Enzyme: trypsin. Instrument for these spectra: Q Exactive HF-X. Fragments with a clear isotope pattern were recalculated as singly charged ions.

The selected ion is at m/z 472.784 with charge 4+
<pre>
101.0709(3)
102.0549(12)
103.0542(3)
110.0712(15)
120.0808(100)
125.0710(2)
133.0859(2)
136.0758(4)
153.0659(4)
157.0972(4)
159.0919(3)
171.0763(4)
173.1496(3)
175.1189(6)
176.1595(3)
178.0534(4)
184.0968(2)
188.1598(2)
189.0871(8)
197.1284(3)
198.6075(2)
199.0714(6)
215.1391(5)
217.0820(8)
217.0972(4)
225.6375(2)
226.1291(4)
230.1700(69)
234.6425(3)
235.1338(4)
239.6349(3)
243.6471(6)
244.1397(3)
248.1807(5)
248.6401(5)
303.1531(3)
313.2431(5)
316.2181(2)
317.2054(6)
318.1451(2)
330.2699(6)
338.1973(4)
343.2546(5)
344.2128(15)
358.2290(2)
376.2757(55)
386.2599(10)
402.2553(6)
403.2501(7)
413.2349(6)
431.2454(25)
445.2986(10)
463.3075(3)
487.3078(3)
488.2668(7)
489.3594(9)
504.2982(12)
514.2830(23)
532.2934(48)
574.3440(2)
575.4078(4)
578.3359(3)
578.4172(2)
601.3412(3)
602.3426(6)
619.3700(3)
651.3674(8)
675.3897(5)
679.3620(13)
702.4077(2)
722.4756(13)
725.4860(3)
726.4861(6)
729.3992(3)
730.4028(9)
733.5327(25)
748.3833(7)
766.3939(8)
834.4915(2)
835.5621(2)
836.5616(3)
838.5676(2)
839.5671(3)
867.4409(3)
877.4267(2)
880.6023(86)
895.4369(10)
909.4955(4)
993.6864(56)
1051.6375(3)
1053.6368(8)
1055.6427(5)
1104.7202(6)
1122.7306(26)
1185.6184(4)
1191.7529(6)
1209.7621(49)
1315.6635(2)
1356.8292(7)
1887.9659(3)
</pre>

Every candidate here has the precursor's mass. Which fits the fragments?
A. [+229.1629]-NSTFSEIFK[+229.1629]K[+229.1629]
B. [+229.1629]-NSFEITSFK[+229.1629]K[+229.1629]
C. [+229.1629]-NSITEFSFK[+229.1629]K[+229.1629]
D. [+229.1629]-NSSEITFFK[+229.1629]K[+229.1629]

Option A, [+229.1629]-NSTFSEIFK[+229.1629]K[+229.1629]. b and y ions matched: 13 for A, 5 for B, 5 for C and 5 for D.

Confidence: 99%
Identified fragments: 102.0549 immonium E, 120.0808 immonium F, 171.0763 int. ST-H2O, 189.0871 int. ST, 199.0714 int. SE-H2O, 217.0820 int. SE, 230.1700 intact tag, 316.2181 a1, 344.2128 b1, 376.2757 y1, 403.2501 a2, 413.2349 b2-H2O, 431.2454 b2, 504.2982 a3, 514.2830 b3-H2O, 532.2934 b3, 651.3674 a4, 679.3620 b4, 733.5327 y2, 748.3833 b5-H2O, 766.3939 b5, 867.4409 a6, 877.4267 b6-H2O, 880.6023 y3, 895.4369 b6, 993.6864 y4, 1104.7202 y5-H2O, 1122.7306 y5, 1191.7529 y6-H2O, 1209.7621 y6, 1356.8292 y7